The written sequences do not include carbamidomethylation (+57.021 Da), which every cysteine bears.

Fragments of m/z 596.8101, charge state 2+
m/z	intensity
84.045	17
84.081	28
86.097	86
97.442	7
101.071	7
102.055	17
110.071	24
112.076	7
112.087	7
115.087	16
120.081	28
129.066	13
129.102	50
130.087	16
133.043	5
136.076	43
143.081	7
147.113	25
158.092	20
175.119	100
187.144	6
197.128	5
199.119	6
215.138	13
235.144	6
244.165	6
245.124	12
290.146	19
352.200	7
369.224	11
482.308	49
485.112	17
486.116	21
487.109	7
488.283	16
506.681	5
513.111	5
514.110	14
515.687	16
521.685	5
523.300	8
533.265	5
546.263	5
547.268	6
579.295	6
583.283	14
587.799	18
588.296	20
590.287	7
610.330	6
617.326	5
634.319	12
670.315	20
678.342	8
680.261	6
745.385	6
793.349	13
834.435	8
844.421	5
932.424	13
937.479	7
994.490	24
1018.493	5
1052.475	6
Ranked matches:
* [Acetyl]-RGGPISFSSSR [85%]
Mods: acetylation on the N-terminus
Formula: C50H81N17O17
Precursor error: +5.0 ppm
Organism: Mus musculus
Measured neutral mass: 1191.606 Da
Residues the ladder does not order: G3-I5, F7-S10
Peak identities: y1 175.12, y5 583.28, y6 670.32, y9 937.48, y10 994.49, b1 199.12, b5 523.30, b6 610.33, b10 1018.49, y1-NH3 158.09, y2-NH3 245.12, parent-H2O^2 587.80, parent-NH3^2 588.30, imm. L/I 86.10, imm. R-NH3 112.09, imm. F 120.08

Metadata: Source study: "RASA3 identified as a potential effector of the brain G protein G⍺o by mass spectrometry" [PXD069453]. Species: Mus musculus. The sample: material: whole brain lysate immunoprecipitate; treatment: anti-Gαo IP, GTPγS; dose: 100 µM nucleotide; extract: gel plug in-gel tryptic digest. Digestion of the proteins employed trypsin. Acquired on Q Exactive Plus.